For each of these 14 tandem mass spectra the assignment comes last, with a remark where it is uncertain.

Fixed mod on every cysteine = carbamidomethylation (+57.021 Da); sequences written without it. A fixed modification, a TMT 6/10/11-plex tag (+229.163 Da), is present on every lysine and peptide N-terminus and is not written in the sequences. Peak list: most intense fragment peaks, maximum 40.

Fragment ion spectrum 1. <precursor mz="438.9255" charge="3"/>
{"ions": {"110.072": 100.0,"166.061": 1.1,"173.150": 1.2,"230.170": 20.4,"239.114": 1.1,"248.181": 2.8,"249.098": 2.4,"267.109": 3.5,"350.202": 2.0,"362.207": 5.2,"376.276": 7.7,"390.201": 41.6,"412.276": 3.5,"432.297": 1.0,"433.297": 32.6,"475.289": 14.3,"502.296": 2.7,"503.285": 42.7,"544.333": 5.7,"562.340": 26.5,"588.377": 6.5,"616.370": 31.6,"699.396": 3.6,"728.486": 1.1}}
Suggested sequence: CLLHEGK [0.99]
Cleavages seen: 6 of 6
Measured neutral mass: 1313.755 Da
Specificity: one end was not made by the enzyme
Ion assignments: 376.276 y1 | 433.297 y2 | 562.340 y3 | 699.396 y4 | 350.202 y4²⁺ | 390.201 b1 | 503.285 b2 | 616.370 b3 | 544.333 y3-H2O | 362.207 a1 | 475.289 a2 | 588.377 a3 | 239.114 internal HE-CO | 249.098 internal HE-H2O | 267.109 internal HE | 110.072 Imm-H | 230.170 whole tag

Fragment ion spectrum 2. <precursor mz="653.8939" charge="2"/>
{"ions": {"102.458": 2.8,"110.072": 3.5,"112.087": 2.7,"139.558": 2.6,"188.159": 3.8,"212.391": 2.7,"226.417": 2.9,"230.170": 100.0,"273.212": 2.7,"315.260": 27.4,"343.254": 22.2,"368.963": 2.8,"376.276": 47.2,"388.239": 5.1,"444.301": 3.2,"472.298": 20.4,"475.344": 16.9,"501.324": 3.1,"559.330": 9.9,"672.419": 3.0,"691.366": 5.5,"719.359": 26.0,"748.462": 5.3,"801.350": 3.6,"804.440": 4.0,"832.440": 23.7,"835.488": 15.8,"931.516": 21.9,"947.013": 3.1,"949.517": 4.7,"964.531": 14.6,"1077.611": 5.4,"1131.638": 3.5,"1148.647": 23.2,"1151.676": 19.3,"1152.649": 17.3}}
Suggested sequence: IESCLVK [0.99]
Cleavages seen: 6 of 6
Measured neutral mass: 1305.773 Da
Specificity: one end was not made by the enzyme
Ion assignments: 376.276 y1 | 475.344 y2 | 748.462 y4 | 835.488 y5 | 964.531 y6 | 343.254 b1 | 472.298 b2 | 559.330 b3 | 719.359 b4 | 832.440 b5 | 931.516 b6 | 315.260 a1 | 444.301 a2 | 691.366 a4 | 230.170 whole tag

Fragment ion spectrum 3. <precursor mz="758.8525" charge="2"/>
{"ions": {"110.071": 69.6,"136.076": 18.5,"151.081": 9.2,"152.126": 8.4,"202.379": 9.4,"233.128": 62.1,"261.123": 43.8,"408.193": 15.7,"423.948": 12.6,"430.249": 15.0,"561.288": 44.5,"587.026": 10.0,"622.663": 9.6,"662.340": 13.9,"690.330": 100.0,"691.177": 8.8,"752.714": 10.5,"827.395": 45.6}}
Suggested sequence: EAMEHPYFYT [0.60]
Measured neutral mass: 1515.690 Da
Ion assignments: 430.249 b2 | 561.288 b3 | 690.330 b4 | 827.395 b5 | 662.340 a4 | 233.128 internal PY-CO | 261.123 internal PY | 408.193 internal PYF | 110.071 Imm-H | 136.076 Imm-Y

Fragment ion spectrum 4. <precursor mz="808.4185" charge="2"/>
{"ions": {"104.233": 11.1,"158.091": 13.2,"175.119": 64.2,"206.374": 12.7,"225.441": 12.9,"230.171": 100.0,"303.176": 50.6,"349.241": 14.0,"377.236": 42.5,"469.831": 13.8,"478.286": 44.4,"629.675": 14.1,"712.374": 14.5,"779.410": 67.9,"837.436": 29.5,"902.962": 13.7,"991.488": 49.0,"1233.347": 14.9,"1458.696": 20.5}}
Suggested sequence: FTFPDFVTEGAR [0.99]
Cleavages seen: 6 of 11
Measured neutral mass: 1614.822 Da
Specificity: one end was not made by the enzyme
Ion assignments: 175.119 y1 | 303.176 y3 | 779.410 y7 | 991.488 y9 | 377.236 b1 | 478.286 b2 | 837.436 b5 | 158.091 y1-NH3 | 349.241 a1 | 230.171 whole tag

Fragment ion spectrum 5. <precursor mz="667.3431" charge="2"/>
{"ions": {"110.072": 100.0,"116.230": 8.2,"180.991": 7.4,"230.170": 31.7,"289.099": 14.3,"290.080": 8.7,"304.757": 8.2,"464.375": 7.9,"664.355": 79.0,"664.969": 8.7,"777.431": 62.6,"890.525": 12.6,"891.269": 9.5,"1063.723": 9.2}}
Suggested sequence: SFAELLHQC [0.60]
Measured neutral mass: 1332.672 Da
Ion assignments: 664.355 b4 | 777.431 b5 | 890.525 b6 | 289.099 y2-H2O | 290.080 y2-NH3 | 110.072 Imm-H | 230.170 whole tag

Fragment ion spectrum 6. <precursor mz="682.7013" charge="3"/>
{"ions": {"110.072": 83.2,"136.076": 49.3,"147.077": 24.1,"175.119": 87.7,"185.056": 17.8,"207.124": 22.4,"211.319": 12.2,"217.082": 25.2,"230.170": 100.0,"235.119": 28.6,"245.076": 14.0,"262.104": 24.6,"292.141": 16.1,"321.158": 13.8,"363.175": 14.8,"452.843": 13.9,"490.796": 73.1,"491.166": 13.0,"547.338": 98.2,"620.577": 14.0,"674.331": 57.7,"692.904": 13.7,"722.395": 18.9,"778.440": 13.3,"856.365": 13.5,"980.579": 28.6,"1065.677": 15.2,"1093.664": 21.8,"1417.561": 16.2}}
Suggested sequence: KYTELPHGAISEDQ [0.90]
Cleavages seen: 5 of 13
Measured neutral mass: 2045.082 Da
Specificity: one end was not made by the enzyme
Ion assignments: 147.077 y1 | 262.104 y2 | 980.579 b4 | 490.796 b4²⁺ | 1093.664 b5 | 547.338 b5²⁺ | 692.904 b8²⁺ | 245.076 y2-NH3 | 1065.677 a5 | 207.124 internal PH-CO | 217.082 internal SE | 235.119 internal PH | 292.141 internal PHG | 110.072 Imm-H | 136.076 Imm-Y | 230.170 whole tag

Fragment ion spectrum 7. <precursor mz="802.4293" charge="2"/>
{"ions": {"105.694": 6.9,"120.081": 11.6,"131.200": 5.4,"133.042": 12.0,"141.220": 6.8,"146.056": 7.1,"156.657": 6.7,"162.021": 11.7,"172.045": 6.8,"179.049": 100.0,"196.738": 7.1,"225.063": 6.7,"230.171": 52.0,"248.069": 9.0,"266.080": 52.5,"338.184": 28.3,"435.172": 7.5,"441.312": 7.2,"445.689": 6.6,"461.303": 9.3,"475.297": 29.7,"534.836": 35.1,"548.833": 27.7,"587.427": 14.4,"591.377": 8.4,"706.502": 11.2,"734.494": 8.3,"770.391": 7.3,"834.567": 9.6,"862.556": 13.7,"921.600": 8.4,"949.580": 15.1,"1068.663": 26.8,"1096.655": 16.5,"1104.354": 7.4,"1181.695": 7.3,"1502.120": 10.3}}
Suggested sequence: KFQSFIESC [0.99]
Cleavages seen: 7 of 8
Measured neutral mass: 1602.844 Da
Specificity: one end was not made by the enzyme
Ion assignments: 179.049 y1 | 266.080 y2 | 587.427 b1 | 734.494 b2 | 862.556 b3 | 949.580 b4 | 475.297 b4²⁺ | 1096.655 b5 | 548.833 b5²⁺ | 248.069 y2-H2O | 706.502 a2 | 834.567 a3 | 1068.663 a5 | 120.081 Imm-F | 133.042 Imm-C(cam) | 230.171 whole tag

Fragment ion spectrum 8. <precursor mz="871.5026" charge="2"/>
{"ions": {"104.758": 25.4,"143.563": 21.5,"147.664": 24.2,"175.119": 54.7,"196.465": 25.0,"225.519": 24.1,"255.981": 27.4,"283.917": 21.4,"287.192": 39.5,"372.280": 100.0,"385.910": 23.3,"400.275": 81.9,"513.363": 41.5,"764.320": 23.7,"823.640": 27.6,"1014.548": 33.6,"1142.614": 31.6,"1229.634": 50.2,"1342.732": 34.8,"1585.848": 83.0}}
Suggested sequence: GLIGSVEEQLAQLR [0.85]
Cleavages seen: 6 of 13
Measured neutral mass: 1740.991 Da
Specificity: one end was not made by the enzyme
Ion assignments: 175.119 y1 | 1229.634 y11 | 1342.732 y12 | 287.192 b1 | 400.275 b2 | 513.363 b3 | 1014.548 b8 | 1142.614 b9 | 372.280 a2

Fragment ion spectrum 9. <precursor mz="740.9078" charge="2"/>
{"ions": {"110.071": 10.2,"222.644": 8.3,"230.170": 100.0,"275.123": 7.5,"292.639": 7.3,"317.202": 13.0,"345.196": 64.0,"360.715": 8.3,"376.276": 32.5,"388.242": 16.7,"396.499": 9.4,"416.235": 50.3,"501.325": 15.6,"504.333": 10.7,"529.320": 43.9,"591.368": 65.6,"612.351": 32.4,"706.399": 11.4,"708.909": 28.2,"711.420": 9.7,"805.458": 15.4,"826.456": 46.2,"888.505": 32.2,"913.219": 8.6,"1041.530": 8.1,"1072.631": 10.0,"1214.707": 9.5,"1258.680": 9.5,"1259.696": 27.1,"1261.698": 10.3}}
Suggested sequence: DALM(ox)VDSQK [0.99]
Cleavages seen: 8 of 8
Measured neutral mass: 1479.801 Da
Specificity: one end was not made by the enzyme
Ion assignments: 376.276 y1 | 504.333 y2 | 591.368 y3 | 706.399 y4 | 805.458 y5 | 345.196 b1 | 416.235 b2 | 529.320 b3 | 888.505 y6-CH4SO | 826.456 b6-CH4SO | 317.202 a1 | 388.242 a2 | 501.325 a3 | 708.909 p-CH4SO²⁺ | 230.170 whole tag

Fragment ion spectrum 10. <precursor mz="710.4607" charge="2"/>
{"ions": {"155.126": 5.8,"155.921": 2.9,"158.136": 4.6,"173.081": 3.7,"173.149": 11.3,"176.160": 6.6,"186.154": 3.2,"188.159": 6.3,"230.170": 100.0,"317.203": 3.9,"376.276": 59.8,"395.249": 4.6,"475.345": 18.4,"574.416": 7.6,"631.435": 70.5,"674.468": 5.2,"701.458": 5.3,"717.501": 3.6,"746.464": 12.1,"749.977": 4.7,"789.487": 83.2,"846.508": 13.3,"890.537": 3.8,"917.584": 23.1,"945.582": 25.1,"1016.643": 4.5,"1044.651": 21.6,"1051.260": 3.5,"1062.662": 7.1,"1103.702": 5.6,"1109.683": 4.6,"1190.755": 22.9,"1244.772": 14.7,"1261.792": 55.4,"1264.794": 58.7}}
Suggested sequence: SKN(deam)GVVK [0.99]
Cleavages seen: 6 of 6
Measured neutral mass: 1418.907 Da
Ion assignments: 376.276 y1 | 475.345 y2 | 574.416 y3 | 631.435 y4 | 746.464 y5 | 317.203 b1 | 674.468 b2 | 789.487 b3 | 846.508 b4 | 945.582 b5 | 1044.651 b6 | 917.584 a5 | 701.458 p-H2O²⁺ | 230.170 whole tag

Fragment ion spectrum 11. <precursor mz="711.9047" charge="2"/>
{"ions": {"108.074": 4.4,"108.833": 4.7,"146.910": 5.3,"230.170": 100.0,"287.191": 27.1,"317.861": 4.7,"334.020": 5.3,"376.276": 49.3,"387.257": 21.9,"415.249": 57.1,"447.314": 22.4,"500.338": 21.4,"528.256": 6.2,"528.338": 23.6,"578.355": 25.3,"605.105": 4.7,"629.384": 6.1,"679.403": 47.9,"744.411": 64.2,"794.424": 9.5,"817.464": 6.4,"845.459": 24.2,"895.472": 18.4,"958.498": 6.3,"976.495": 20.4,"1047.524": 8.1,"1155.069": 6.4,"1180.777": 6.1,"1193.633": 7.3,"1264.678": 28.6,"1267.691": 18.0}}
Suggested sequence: GQLTDTMAK [0.99]
Cleavages seen: 8 of 8
Measured neutral mass: 1421.795 Da
Specificity: one end was not made by the enzyme
Ion assignments: 376.276 y1 | 447.314 y2 | 578.355 y3 | 679.403 y4 | 794.424 y5 | 895.472 y6 | 287.191 b1 | 415.249 b2 | 528.338 b3 | 629.384 b4 | 744.411 b5 | 845.459 b6 | 976.495 b7 | 1047.524 b8 | 958.498 b7-H2O | 387.257 a2 | 500.338 a3 | 817.464 a6 | 230.170 whole tag

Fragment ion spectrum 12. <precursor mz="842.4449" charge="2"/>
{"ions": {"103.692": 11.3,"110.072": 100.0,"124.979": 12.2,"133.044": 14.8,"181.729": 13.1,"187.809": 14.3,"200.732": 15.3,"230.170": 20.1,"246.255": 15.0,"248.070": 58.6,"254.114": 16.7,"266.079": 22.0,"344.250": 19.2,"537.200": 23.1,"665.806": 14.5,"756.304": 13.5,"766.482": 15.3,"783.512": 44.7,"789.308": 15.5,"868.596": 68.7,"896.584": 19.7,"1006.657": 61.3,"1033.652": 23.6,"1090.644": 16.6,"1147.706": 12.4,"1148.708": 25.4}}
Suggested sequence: RVLGQLHGGPSSCS [0.75]
Measured neutral mass: 1682.875 Da
Ion assignments: 266.079 y2 | 537.200 y5 | 783.512 b5 | 896.584 b6 | 1033.652 b7 | 1147.706 b9 | 248.070 y2-H2O | 766.482 b5-NH3 | 868.596 a6 | 110.072 Imm-H | 133.044 Imm-C(cam) | 230.170 whole tag

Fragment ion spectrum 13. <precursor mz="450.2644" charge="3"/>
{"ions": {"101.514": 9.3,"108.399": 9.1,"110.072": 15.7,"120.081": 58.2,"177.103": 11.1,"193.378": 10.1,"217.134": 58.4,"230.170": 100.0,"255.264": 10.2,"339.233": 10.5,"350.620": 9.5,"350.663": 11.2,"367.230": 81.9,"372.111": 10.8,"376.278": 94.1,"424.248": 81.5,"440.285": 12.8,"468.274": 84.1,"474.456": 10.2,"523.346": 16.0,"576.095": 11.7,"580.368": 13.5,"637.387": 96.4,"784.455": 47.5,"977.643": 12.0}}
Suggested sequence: HTPFGGFK [0.99]
Cleavages seen: 7 of 7
Measured neutral mass: 1347.771 Da
Specificity: one end was not made by the enzyme
Ion assignments: 376.278 y1 | 523.346 y2 | 580.368 y3 | 637.387 y4 | 784.455 y5 | 367.230 b1 | 468.274 b2 | 339.233 a1 | 440.285 a2 | 110.072 Imm-H | 120.081 Imm-F | 230.170 whole tag

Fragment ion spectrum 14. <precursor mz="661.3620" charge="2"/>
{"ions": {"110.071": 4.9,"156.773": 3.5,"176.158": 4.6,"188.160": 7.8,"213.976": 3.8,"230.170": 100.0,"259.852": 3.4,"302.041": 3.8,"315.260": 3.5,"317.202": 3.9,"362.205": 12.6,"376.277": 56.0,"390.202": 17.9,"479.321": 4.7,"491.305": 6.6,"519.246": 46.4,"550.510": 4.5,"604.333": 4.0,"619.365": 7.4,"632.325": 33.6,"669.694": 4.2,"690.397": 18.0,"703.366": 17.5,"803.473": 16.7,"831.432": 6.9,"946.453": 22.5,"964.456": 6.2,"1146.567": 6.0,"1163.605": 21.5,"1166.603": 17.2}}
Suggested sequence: CELAQDK [0.99]
Cleavages seen: 6 of 6
Measured neutral mass: 1320.709 Da
Specificity: one end was not made by the enzyme
Ion assignments: 376.277 y1 | 491.305 y2 | 619.365 y3 | 690.397 y4 | 803.473 y5 | 390.202 b1 | 519.246 b2 | 632.325 b3 | 703.366 b4 | 831.432 b5 | 946.453 b6 | 362.205 a1 | 604.333 a3 | 230.170 whole tag

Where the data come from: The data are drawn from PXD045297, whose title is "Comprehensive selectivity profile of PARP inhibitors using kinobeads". The biological source of the sample is Homo sapiens. Kinobeads competition pull-down with PARP inhibitors (olaparib, talazoparib, niraparib) in a lysate mix of human cell lines and placenta, in a 9-point dose-response with TMT quantification. The aim is to find kinase off-targets of each inhibitor. The proteins were cleaved with trypsin.